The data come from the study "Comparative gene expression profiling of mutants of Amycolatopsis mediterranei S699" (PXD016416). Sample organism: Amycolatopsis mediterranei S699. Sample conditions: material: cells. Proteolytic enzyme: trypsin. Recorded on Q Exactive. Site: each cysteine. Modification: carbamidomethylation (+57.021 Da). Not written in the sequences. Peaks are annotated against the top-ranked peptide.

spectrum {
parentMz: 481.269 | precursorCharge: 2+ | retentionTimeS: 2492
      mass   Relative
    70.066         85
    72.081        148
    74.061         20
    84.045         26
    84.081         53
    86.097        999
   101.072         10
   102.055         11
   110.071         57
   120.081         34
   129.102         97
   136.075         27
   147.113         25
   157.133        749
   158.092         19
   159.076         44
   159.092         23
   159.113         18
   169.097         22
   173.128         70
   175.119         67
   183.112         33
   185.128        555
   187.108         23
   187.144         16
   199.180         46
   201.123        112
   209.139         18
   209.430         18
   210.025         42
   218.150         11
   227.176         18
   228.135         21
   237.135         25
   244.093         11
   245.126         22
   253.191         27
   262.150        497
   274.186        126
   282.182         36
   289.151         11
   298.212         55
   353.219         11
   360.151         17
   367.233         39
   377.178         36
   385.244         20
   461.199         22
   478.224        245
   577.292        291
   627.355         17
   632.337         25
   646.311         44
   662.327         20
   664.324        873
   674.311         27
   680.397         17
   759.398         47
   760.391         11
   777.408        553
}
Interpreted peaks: y1 (175.12), y2 (262.15), y3 (377.18), y4 (478.22), y5 (577.29), y5^2+ (289.15), y6 (664.32), y7 (777.41), b2 (185.13), b3 (298.21), b4 (385.24), y1-NH3 (158.09), y2-NH3 (245.13), y3-NH3 (360.15), y4-NH3 (461.20), y6-H2O (646.31), y7-H2O (759.40), b4-H2O (367.23), a2 (157.13), int(SV-CO) (159.11), int(SV-H2O) (169.10), int(LS-CO) (173.13), int(LS-H2O) (183.11), int(SV) (187.11), int(LL-CO) (199.18), int(LS) (201.12), int(LL) (227.18), immonium V (72.08), immonium T (74.06), immonium L/I (86.10)
Likeliest peptide: ALLSVTDSR
Certainty: confident
Calculated monoisotopic mass: 960.5240 Da | Matched intensity: 85% | Bond coverage: 7 of 8 | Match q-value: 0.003 | Termini: one end was not made by the enzyme